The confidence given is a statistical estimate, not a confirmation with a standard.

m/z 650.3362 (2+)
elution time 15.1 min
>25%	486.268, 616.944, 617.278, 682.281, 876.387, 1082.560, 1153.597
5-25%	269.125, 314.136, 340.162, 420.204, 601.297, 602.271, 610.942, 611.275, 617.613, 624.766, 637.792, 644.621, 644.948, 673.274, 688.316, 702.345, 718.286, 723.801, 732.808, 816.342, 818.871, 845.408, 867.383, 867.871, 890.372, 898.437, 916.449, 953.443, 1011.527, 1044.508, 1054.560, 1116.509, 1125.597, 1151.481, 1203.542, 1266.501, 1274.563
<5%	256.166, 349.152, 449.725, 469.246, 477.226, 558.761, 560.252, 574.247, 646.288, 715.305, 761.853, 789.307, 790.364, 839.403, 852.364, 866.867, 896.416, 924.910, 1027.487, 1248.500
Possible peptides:
* AAIQAGRDDLAAQ	very strong, 99%
Modified residues: none | Molecular formula: C53H90N18O20 | Monoisotopic mass: 1298.6579 Da | Precursor mass error: -0.0 ppm | Intensity explained: 19% | Bond coverage: 7 of 12 | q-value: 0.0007 | Protein match: PspA/IM30 family protein (MXAN_5703, Q1D0I2) | Position in protein: 75-87 | Order not shown by the fragments: A1-I3, G6-D9
Peak labels:
1082.560,b11
1153.597,b12
898.437,b9
1011.527,b10
916.449,y9
1044.508,y10
1125.597,a12
845.408,y8
1054.560,a11
449.725,b9(2+)
1027.487,y10-NH3
256.166,b3

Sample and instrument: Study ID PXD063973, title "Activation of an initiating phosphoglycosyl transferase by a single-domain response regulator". The biological material was derived from Myxococcus xanthus DK 1622. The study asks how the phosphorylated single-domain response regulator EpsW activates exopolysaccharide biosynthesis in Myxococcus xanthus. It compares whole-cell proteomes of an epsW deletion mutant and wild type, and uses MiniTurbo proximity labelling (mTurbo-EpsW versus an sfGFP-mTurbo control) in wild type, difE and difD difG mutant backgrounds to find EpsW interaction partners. Conditions of this sample: strain: DK1622 background; material: cells. Digestion of the proteins employed trypsin. Which instrument and fragmentation? Orbitrap Exploris 480 and HCD.